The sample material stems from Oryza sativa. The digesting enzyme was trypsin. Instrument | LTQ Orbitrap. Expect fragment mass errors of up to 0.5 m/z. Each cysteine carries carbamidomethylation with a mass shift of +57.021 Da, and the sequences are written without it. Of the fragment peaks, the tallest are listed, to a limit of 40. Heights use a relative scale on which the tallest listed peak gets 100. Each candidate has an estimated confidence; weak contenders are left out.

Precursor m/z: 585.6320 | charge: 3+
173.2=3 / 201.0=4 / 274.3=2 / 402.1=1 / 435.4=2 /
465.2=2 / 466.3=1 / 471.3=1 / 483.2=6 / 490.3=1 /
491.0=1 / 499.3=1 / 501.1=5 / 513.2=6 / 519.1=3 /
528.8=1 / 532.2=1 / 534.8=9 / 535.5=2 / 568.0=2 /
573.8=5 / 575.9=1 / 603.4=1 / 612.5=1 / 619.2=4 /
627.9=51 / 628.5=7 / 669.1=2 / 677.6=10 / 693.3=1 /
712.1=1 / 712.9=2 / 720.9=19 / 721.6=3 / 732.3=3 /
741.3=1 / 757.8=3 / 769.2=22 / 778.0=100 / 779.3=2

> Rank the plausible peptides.
1) SLNSVWAQHLSEEVR, 99%

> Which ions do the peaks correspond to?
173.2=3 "a2" / 201.0=4 "b2" / 274.3=2 "?" / 402.1=1 "?" / 435.4=2 "?" /
465.2=2 "?" / 466.3=1 "?" / 471.3=1 "?" / 483.2=6 "b5-H2O" / 490.3=1 "?" /
491.0=1 "?" / 499.3=1 "?" / 501.1=5 "b5" / 513.2=6 "?" / 519.1=3 "?" /
528.8=1 "?" / 532.2=1 "?" / 534.8=9 "y9 2+" / 535.5=2 "?" / 568.0=2 "?" /
573.8=5 "?" / 575.9=1 "?" / 603.4=1 "?" / 612.5=1 "?" / 619.2=4 "y5" /
627.9=51 "y10 2+" / 628.5=7 "?" / 669.1=2 "?" / 677.6=10 "y11 2+" / 693.3=1 "?" /
712.1=1 "?" / 712.9=2 "?" / 720.9=19 "y12 2+" / 721.6=3 "?" / 732.3=3 "y6" /
741.3=1 "?" / 757.8=3 "?" / 769.2=22 "y13-H2O 2+ or y13-NH3 2+" / 778.0=100 "y13 2+" / 779.3=2 "?"

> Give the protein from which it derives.
Large ribosomal subunit protein uL3 (RPL3, P35684), residues 101 to 115 (not unique: other genes encoding it, 1).